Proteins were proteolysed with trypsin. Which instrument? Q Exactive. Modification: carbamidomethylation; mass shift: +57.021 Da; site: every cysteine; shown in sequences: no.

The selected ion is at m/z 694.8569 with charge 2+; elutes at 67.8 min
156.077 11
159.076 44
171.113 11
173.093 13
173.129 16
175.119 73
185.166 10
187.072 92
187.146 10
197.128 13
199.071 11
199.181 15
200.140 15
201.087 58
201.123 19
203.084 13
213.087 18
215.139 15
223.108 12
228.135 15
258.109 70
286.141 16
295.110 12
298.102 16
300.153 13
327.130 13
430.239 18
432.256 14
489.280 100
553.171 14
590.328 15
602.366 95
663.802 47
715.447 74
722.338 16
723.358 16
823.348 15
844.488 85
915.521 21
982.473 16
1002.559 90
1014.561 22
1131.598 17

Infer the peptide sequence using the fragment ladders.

The uncharged mass of the precursor at m/z 694.8569 (2+) is 1387.699 Da.

Beginning at water plus a proton (19.018), read the y ions from the C-terminus:
y1 175.119: +156.101 = R
y? 432.256: +257.137 = a gap that fits E + K, or R + T (order open)
y? 489.280: +57.024 = G
y? 602.366: +113.086 = L/I
y? 715.447: +113.081 = L/I
y? 844.488: +129.041 = E
y? 915.521: +71.033 = A
y? 1002.559: +87.038 = S
y? 1131.598: +129.039 = E
Going from the last y ion to the whole peptide (MH+): 257.11 = a gap that fits A + W, or E + Q (order open)

b-ion ladder, read starting at the N-terminus, from a single proton (1.007):
b? 187.072: +186.065 = a gap that fits W, or A + D, or E + G (order open)
b? 258.109: +71.037 = A

What the steps support is [gap 186.065]AESAELLG[gap 257.137]R; they leave the rest open. Any L could be I.

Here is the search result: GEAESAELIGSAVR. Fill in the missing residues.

The gap of 186.065 is GE, calculated 186.064.
The gap of 257.137 is SAV, calculated 257.138.
Peptide mass: 1387.694 Da (calculated).

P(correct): 99%
Assigned peaks: a2 159.076, int(IG) 171.113, int(EA-CO) 173.093, y1 175.119, b2 187.072, int(EA) 201.087, b3 258.109, y4 432.256, y5 489.280, y6 602.366, y7 715.447, y8 844.488, y9 915.521, y10 1002.559, y11 1131.598